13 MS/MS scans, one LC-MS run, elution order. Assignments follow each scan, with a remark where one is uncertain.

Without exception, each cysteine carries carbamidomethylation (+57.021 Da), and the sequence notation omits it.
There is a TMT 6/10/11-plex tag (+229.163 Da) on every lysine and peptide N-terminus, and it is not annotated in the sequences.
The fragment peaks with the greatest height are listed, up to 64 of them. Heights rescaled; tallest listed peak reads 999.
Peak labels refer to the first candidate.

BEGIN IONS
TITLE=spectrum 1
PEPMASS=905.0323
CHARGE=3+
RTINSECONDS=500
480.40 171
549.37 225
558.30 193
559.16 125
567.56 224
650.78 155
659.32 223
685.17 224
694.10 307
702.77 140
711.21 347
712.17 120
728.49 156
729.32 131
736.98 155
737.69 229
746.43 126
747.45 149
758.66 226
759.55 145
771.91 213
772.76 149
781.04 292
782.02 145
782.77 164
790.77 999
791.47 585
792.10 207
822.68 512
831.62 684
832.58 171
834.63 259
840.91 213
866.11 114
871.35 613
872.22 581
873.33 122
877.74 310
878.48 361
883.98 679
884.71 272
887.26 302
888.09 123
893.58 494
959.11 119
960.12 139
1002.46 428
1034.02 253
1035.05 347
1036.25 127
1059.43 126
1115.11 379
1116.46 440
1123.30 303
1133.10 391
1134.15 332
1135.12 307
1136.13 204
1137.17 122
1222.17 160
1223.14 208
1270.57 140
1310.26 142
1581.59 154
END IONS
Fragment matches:
y5: 711.21
y6: 871.35
y7: 1034.02
y9: 1222.17
y13 2+: 790.77
y14 2+: 834.63
y15 2+: 877.74
b6: 959.11
b8: 1133.10
b10 2+: 659.32
b11 2+: 702.77
b12 2+: 746.43
b18 2+: 1123.30
b8-H2O: 1115.11
y5 M+1: 712.17
b8 M+1: 1134.15
Suggested sequence: QHM[+15.9949]DSDSSPSSSSTYCNQM[+31.9898]MR (0.45) / QHM[+15.9949]DSDSSPSSSSTYCNQMM[+31.9898]R (0.40)
The peaks do not settle the modification site.

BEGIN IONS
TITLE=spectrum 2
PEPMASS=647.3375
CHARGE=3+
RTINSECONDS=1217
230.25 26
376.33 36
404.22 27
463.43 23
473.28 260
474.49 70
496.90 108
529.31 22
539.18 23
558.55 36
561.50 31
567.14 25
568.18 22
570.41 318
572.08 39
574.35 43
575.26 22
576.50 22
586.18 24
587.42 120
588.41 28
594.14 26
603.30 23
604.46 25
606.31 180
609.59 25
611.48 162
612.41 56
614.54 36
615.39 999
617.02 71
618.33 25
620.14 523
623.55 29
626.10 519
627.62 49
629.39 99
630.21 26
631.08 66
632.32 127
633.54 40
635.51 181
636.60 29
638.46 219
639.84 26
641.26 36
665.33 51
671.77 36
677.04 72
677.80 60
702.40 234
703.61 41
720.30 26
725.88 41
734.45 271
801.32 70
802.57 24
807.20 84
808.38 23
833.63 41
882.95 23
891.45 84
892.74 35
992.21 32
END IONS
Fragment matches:
y1: 376.33
y2: 473.28
y3: 587.42
y4: 702.40
y5: 801.32
y9 2+: 617.02
y10 2+: 665.33
b5: 807.20
b7 2+: 496.90
b8 2+: 570.41
b9 2+: 620.14
b11 2+: 734.45
b3 or b9-NH3 2+: 611.48
y3 M+1: 588.41
b5 M+1: 808.38
Suggested sequence: EHDPVGQM[+15.9949]VN[+0.9840]NPK (0.70) / EHDPVGQM[+15.9949]VNN[+0.9840]PK (0.25)
The peaks do not settle the modification site.

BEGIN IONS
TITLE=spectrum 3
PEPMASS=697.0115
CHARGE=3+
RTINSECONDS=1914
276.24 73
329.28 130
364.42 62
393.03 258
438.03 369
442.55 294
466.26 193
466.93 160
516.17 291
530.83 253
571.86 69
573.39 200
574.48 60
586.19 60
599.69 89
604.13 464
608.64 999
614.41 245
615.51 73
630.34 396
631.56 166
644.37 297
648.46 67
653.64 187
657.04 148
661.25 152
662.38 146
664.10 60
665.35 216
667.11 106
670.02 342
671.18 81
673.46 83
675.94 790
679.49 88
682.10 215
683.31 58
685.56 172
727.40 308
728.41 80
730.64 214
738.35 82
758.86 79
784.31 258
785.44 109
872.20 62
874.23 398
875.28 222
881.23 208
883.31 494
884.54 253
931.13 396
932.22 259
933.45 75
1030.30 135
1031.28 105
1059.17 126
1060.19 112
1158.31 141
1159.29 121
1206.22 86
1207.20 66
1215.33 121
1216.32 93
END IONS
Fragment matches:
y3: 329.28
y5: 573.39
y6: 630.34
y8: 874.23
y8 2+: 438.03
y9: 931.13
y9 2+: 466.26
y11 2+: 604.13
y12 2+: 653.64
y13 2+: 682.10
y14 2+: 738.35
b5: 614.41
b6: 727.40
b7: 784.31
b8: 883.31
b9: 1030.30
b9 2+: 516.17
b11 2+: 608.64
b12 2+: 657.04
b13 2+: 730.64
b14 2+: 758.86
b16 2+: 881.23
a5: 586.19
y5 M+1: 574.48
b5 M+1: 615.51
b6 M+1: 728.41
b7 M+1: 785.44
y8 M+1: 875.28
y9 M+1: 932.22
b9 M+1: 1031.28
Suggested sequence: AGGAQLGVM[+15.9949]QGPM[+15.9949]GPM[+15.9949]GPR (0.50) / AGGAQLGVM[+15.9949]QGPM[+15.9949]GP[+15.9949]MGPR (0.15)
The peaks do not settle the modification site.

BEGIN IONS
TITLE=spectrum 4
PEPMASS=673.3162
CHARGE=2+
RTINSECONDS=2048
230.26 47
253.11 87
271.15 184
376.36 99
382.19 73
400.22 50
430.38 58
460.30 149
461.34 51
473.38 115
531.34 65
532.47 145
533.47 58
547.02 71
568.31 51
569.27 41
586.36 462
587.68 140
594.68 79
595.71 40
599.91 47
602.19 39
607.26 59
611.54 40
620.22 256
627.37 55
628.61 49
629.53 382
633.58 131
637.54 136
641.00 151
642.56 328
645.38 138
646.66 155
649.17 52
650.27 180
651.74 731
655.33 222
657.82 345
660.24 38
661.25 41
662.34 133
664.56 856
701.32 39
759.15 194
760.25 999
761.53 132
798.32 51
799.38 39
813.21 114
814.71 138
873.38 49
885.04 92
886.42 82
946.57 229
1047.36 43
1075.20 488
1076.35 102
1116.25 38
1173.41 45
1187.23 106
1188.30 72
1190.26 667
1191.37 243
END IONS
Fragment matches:
y2: 271.15
y3: 400.22
y4: 586.36
y5: 701.32
b2: 430.38
b3: 531.34
b4: 645.38
b5: 760.25
b6: 946.57
b8: 1190.26
y2-H2O: 253.11
y3-H2O: 382.19
y4-H2O: 568.31
y6-NH3: 798.32
b4-H2O: 627.37
b8-NH3: 1173.41
precursor-H2O 2+: 664.56
b8 M+1: 1191.37
Suggested sequence: SLTNDWEDH (0.99)
Modifications: only the fixed ones
Order not shown by the fragments: S1-L2

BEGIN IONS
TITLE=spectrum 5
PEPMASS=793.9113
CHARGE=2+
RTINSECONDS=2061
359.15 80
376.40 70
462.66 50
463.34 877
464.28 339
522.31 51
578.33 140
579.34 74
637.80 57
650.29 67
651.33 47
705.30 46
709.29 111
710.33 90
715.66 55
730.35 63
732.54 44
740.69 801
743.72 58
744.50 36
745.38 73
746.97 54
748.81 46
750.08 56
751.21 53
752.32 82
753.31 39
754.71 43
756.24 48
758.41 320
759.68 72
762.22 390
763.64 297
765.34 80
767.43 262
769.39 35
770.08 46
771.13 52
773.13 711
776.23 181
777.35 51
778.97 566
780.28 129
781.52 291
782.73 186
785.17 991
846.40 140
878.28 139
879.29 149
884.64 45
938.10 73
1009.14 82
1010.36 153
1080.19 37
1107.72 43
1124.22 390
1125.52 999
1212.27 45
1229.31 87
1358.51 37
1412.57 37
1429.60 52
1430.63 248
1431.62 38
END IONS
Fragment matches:
y2: 463.34
y3: 578.33
y4: 709.29
b2: 522.31
b3: 650.29
b5: 878.28
b6: 1009.14
b7: 1124.22
b4-NH3: 762.22
precursor-H2O 2+: 785.17
y2 M+1: 464.28
Suggested sequence: EYQEVMN[+0.9840]SK (0.99)
Modifications: deamidation on N7
Order not shown by the fragments: E1-Y2, E4-V5, S8-K9

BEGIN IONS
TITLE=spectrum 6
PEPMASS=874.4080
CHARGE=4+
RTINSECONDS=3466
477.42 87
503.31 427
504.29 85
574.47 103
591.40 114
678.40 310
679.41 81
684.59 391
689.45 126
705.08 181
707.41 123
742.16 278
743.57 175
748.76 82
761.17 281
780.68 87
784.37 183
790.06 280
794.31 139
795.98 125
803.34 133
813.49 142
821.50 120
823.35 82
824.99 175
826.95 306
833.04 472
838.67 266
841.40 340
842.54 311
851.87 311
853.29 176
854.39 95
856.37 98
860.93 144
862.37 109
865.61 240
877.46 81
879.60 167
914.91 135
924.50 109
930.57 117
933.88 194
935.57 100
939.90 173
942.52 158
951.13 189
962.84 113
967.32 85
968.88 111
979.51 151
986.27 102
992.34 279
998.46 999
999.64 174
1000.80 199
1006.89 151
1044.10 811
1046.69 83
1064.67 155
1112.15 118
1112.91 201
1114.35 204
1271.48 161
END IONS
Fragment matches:
y2: 477.42
y3: 591.40
y4: 678.40
y5: 841.40
y6: 942.52
y10: 1271.48
y11 2+: 705.08
y16 2+: 935.57
y18 2+: 1064.67
y25 3+: 998.46
b3: 503.31
b5: 707.41
b10 2+: 684.59
b12 2+: 813.49
b14 2+: 877.46
b15 2+: 951.13
b17 2+: 1044.10
b21 3+: 833.04
b22 3+: 851.87
b16 2+ or y24 3+: 979.51
b3 M+1: 504.29
y4 M+1: 679.41
Suggested sequence: SAN[+0.9840]GFPYREDEEGAFGEHGSQGTYSNTK (0.95)
Modifications: deamidation on N3
Order not shown by the fragments: S1-N3, G4-F5, P6-D10, G13-A14, G16-E17, G19-Q21, T27-K28

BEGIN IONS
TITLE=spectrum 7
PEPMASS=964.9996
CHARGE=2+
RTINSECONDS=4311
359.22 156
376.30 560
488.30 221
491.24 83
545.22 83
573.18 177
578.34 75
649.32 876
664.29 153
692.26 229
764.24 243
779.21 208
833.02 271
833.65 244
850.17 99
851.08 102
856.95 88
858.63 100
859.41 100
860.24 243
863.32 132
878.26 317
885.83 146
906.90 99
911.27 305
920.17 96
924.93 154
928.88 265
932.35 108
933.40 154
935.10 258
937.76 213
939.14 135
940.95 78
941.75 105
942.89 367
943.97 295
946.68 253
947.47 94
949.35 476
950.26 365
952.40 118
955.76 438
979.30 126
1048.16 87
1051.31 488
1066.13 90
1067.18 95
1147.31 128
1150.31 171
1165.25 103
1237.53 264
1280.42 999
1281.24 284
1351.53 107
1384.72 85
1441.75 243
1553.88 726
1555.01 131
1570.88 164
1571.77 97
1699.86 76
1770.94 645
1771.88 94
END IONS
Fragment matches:
y1: 376.30
y2: 491.24
y3: 578.34
y4: 649.32
y5: 764.24
y6: 863.32
y8: 1051.31
y9: 1150.31
y10: 1237.53
y11: 1384.72
y12: 1441.75
y13: 1570.88
b2: 488.30
b3: 545.22
b4: 692.26
b5: 779.21
b6: 878.26
b7: 979.30
b10: 1280.42
b11: 1351.53
y7-H2O: 932.35
y7-NH3: 933.40
b6-H2O: 860.24
a4: 664.29
b1 or y1-NH3: 359.22
precursor-H2O 2+: 955.76
b10 M+1: 1281.24
y13 M+1: 1571.77
Suggested sequence: EEGFSVTSVDASDK (0.99)
Modifications: only the fixed ones
Order not shown by the fragments: none

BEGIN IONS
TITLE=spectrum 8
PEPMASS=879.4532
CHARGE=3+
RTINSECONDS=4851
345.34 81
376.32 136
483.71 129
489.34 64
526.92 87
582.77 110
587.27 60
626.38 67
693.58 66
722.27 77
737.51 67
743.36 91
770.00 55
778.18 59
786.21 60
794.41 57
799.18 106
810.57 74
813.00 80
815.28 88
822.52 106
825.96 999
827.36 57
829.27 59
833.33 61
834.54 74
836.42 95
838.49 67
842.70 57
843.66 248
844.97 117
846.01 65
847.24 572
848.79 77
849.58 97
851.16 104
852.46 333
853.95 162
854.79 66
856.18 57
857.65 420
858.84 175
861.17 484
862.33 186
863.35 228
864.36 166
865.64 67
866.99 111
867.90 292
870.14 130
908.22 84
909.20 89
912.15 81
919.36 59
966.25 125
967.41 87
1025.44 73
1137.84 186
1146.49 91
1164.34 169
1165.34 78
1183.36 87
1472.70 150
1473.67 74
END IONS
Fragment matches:
y1: 376.32
y2: 489.34
y3: 626.38
y6: 966.25
y6 2+: 483.71
y8: 1164.34
y8 2+: 582.77
y13 2+: 863.35
y14 2+: 919.36
y16 2+: 1025.44
b3: 587.27
b5: 799.18
b6: 912.15
b9: 1183.36
b11: 1472.70
y5-NH3: 852.46
y13-H2O 2+: 853.95
y18 2+ or y8-H2O: 1146.49
y6 M+1: 967.41
y8 M+1: 1165.34
b11 M+1: 1473.67
Suggested sequence: N[+0.9840]QNPDLTGLCEPTPQDHIK (0.70) / NQN[+0.9840]PDLTGLCEPTPQDHIK (0.20) / NQ[+0.9840]NPDLTGLCEPTPQDHIK (0.05)
The peaks do not settle the modification site.

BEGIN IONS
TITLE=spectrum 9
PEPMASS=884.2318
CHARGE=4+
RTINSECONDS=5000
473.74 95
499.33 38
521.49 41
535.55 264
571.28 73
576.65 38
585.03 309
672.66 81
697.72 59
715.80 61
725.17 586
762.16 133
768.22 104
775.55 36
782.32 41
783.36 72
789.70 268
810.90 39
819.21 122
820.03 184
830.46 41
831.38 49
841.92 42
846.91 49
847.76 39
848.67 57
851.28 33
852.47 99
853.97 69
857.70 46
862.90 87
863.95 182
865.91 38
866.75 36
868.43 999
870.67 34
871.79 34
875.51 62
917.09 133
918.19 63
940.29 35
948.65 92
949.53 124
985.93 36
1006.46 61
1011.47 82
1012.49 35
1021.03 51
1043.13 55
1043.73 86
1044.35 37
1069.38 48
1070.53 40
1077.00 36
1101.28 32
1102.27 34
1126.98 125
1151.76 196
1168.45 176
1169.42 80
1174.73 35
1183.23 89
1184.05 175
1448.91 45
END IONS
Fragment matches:
y6: 1151.76
y9: 1448.91
y9 2+: 725.17
y14 2+: 1006.46
y17 3+: 789.70
b5 2+: 535.55
b6 2+: 585.03
b9 2+: 762.16
b14 2+: 1043.73
b17-H2O 2+: 1183.23
Suggested sequence: QKPQEVPQEN[+0.9840]GM[+15.9949]EDPSISFSKPK (0.85) / QKPQEVPQENGM[+15.9949]EDPSISFSKPK as its M+1 isotope (0.05)
Modifications: deamidation on N10 and oxidation on M12
Order not shown by the fragments: Q1-E5, P7-E9, N10-D14, P15-I17, S18-K23

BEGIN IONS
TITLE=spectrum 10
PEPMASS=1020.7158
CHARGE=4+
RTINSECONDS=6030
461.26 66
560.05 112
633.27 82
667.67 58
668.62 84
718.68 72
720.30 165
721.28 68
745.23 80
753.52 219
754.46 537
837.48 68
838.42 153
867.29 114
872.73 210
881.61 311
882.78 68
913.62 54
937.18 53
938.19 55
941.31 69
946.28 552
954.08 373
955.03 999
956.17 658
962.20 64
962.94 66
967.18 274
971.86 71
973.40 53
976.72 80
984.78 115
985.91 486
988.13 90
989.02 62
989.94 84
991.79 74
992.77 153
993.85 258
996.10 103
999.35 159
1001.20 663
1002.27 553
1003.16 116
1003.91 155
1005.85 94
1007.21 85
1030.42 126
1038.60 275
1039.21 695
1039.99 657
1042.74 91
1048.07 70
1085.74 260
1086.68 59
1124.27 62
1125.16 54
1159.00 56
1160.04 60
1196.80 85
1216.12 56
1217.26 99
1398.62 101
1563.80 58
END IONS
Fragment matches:
y4: 461.26
y6: 633.27
y7: 720.30
y8: 867.29
y9: 954.08
y11: 1124.27
y13: 1398.62
y18 2+: 1001.20
y20 2+: 1085.74
y21 2+: 1159.00
b6 2+: 560.05
b8 2+: 667.67
b13 2+: 881.61
b14 2+: 955.03
b16 2+: 1039.21
y9-NH3: 937.18
y18-NH3 2+ or y18-H2O 2+: 992.77
y7 M+1: 721.28
y11 M+1: 1125.16
Suggested sequence: DETKADTDTAPASFPAPGCCENCGISFSGDGTQR as its M+2 isotope (0.98)
Modifications: only the fixed ones
Order not shown by the fragments: D1-D6, T7-D8, T9-S13, P15-A16, P17-E21, N22-C23, G24-I25, G29-D30, G31-R34

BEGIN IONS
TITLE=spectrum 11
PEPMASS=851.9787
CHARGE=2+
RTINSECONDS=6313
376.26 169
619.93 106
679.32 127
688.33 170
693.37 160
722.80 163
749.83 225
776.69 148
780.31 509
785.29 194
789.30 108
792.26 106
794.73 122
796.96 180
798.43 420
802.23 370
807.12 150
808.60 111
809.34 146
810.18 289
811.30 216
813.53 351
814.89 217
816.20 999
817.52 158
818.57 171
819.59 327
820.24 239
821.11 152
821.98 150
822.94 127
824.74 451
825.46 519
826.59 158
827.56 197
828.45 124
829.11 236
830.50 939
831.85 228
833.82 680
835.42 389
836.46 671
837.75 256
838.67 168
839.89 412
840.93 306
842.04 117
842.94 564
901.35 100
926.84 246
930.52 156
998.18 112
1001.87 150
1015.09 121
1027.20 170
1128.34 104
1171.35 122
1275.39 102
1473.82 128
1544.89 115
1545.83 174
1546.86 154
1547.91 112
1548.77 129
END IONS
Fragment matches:
y8: 901.35
b4: 688.33
b5: 802.23
b6: 930.52
b5-NH3: 785.29
precursor-H2O 2+: 842.94
Suggested sequence: PTFLNQLQSGVNR (0.60)

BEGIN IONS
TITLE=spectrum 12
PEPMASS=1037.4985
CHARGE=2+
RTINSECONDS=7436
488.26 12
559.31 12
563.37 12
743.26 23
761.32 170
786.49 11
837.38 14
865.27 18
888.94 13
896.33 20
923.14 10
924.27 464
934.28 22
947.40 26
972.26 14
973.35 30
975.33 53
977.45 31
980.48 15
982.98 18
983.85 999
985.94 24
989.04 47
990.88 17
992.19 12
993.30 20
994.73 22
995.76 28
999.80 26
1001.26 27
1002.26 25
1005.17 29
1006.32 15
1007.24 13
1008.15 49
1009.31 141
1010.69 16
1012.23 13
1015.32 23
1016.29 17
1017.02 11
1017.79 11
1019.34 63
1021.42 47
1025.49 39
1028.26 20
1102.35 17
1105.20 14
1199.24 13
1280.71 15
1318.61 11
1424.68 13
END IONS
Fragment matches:
b7: 1025.49
Suggested sequence: AVYSTNCP[+15.9949]VWEEAFR (0.35)

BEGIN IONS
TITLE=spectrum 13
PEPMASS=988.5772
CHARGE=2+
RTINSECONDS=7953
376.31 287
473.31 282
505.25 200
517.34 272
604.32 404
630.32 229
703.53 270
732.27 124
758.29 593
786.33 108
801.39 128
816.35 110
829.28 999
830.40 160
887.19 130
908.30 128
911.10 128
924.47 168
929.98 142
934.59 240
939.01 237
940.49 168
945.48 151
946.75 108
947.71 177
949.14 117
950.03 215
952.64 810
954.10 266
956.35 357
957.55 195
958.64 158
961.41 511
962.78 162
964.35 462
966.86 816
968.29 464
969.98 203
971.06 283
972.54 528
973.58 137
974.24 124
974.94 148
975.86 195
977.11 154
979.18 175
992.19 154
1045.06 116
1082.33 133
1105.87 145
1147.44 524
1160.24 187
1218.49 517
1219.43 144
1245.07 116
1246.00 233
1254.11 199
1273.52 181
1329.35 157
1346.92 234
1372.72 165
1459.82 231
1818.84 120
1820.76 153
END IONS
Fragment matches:
y1: 376.31
y2: 505.25
y3: 604.32
y4: 703.53
y5: 816.35
y8: 1147.44
y9: 1218.49
y10: 1346.92
y11: 1459.82
b3: 517.34
b4: 630.32
b5: 758.29
b6: 829.28
b10: 1273.52
b11: 1372.72
a6: 801.39
b6 M+1: 830.40
y9 M+1: 1219.43
Suggested sequence: SAELQAYPALVVEK (0.99)
Modifications: only the fixed ones
Order not shown by the fragments: S1-E3, Y7-A9

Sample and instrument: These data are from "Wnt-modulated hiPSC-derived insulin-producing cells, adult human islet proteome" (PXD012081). Species sampled: Homo sapiens. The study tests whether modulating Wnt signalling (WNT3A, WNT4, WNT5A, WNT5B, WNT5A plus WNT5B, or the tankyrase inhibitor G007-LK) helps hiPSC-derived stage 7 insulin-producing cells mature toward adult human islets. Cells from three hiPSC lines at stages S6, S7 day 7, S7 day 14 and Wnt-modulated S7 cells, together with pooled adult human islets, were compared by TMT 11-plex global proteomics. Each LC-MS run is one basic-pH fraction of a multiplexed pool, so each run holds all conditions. Conditions of this sample: run type: fraction series; material: hiPSC-derived pancreatic endocrine cells and adult pancreatic islets (mixed in TMT pool); extract: basic pH reversed-phase peptide fraction. Peptides were produced with trypsin as the protease. The instrument in this experiment was Orbitrap Fusion; ions were fragmented by CID. Fragment tolerance: 0.5 m/z.